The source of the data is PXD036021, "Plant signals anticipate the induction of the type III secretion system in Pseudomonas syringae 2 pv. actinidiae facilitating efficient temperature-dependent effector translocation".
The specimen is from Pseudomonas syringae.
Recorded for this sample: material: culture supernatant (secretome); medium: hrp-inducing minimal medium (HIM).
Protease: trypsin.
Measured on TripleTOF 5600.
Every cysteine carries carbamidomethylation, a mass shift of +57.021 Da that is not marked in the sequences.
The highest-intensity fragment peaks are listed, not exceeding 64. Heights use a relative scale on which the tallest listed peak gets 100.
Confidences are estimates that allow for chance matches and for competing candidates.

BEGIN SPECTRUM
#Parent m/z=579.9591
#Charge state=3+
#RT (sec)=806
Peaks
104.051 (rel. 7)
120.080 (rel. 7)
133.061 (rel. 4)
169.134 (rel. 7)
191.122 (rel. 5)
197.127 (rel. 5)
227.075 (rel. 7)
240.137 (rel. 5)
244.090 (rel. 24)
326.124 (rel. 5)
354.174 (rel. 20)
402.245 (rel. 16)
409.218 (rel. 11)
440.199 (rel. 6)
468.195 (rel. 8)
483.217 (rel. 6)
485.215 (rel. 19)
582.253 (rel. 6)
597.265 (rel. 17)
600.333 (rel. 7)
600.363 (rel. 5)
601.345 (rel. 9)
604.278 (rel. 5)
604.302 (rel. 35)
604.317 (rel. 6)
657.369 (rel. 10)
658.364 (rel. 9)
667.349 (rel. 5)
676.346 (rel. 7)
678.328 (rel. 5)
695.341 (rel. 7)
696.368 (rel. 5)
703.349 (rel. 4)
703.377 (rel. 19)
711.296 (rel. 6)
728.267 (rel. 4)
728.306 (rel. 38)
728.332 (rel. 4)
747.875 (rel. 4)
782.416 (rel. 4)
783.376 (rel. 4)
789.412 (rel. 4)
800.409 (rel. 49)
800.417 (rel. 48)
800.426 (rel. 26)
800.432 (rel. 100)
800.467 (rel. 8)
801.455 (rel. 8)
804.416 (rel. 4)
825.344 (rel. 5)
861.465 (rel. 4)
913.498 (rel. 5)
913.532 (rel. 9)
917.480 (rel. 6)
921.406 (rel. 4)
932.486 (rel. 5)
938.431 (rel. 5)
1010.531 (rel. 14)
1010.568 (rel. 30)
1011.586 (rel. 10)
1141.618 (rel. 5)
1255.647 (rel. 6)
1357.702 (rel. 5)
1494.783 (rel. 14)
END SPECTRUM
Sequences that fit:
#1 DQPAANMPLPVSDNIR (99%)
PTMs: none
Formula: C73H120N22O25S
Monoisotopic mass: 1736.8516 Da
Mass error: +2.2 ppm
Protein: DUF4399 domain-containing protein (YA0595_17595, A0AAW4E0V6)
Organism: Pseudomonas syringae
Precursor neutral mass: 1736.855 Da
Residues whose order the peaks leave open: D1-Q2, P3-A5, S12-D13, N14-R16
Assigned peaks: 104.051: immonium M | 244.090: b2 | 402.245: y3 | 483.217: b5 | 485.215: int(PAANM) | 597.265: b6 | 604.302: y5 | 703.377: y6 | 728.306: b7 | 782.416: y7-H2O | 800.426: y7 | 825.344: b8 | 913.498: y8 | 921.406: b9-NH3 | 938.431: b9 | 1010.568: y9 | 1141.618: y10 | 1255.647: y11 | 1494.783: y14